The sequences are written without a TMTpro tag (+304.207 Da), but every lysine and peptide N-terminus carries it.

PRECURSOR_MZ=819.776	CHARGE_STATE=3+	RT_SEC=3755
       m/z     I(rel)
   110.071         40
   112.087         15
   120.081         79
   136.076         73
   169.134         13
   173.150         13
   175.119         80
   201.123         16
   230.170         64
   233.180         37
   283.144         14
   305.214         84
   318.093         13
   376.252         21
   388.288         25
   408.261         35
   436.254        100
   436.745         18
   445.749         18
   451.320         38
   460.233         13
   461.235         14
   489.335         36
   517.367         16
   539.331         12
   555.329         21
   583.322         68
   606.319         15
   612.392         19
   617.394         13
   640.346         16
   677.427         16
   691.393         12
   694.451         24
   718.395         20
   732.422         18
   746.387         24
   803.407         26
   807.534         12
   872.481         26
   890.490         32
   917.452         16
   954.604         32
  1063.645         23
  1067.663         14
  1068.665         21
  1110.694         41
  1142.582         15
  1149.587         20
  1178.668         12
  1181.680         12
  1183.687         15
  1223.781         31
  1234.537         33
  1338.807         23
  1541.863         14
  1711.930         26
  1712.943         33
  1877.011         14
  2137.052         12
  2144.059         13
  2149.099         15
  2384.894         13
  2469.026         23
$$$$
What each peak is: {"b1": 436.254, "tag ion": 305.214, "y1": 175.119, "imm(F)": 120.081, "imm(Y)": 136.076, "b2": 583.322, "y7": 1110.694, "a1": 408.261, "y13 13C": 1712.943, "b8": 1234.537, "y5": 954.604, "y8": 1223.781, "b4": 803.407, "y13": 1711.930, "y3": 694.451, "b3": 746.387, "y9": 1338.807, "a2": 555.329, "a3": 718.395, "y8^2+": 612.392, "y3-NH3": 677.427, "int. LS": 201.123, "b5": 917.452, "imm(R-NH3)": 112.087, "int. SDD": 318.093, "y4": 807.534}
Best hit: MFYGNSDDIGVFLSKR - 0.99
Share of listed intensity explained: 56%
Species: Homo sapiens
Stretches of unproven order: S6-D7, G10-V11, S14-K15

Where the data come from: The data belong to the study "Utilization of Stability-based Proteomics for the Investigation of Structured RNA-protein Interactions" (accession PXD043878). The origin of the sample is Homo sapiens. Sample details: strain: LNCaP; material: nuclear lysate. Proteolysis: trypsin. Spectra were acquired by HCD fragmentation; the instrument was Orbitrap Exploris 480.